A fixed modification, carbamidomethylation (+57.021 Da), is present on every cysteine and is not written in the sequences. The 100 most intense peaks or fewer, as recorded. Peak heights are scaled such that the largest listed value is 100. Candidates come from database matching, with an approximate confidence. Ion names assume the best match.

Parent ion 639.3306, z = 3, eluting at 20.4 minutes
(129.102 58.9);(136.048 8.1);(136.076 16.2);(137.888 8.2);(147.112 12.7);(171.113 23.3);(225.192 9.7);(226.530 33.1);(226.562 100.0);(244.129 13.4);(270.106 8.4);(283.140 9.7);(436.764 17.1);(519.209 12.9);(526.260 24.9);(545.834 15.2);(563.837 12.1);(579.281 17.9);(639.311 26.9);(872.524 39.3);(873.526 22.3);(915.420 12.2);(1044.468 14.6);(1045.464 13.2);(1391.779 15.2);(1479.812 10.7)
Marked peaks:
* 147.112 = y1
* 872.524 = y8
* 436.764 = y8++
* 244.129 = b2
* 526.260 = b5
* 915.420 = b8
* 1044.468 = b9
* 129.102 = y1-H2O
* 283.140 = int(PNA)
* 519.209 = int(PYEE)
* 136.076 = Y immonium
* 873.526 = y8 isotope
* 1045.464 = b9 isotope
Candidates, best first:
  KDPNAPYEEPTQSALKK, probability 0.90
Molecular formula: C84H134N22O29; Monoisotopic mass: 1914.9687 Da; Mass error: +0.7 ppm; Intensity explained: 48%; Bonds covered: 5 of 16; Observed mass: 1914.970 Da

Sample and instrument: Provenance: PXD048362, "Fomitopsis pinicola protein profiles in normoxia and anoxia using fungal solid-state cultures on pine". Species of origin: Fomitopsis pinicola. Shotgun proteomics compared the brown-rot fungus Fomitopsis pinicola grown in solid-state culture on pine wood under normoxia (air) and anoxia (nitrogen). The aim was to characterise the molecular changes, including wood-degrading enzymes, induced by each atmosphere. The proteins had been digested by trypsin. Data were collected on Orbitrap Exploris 480.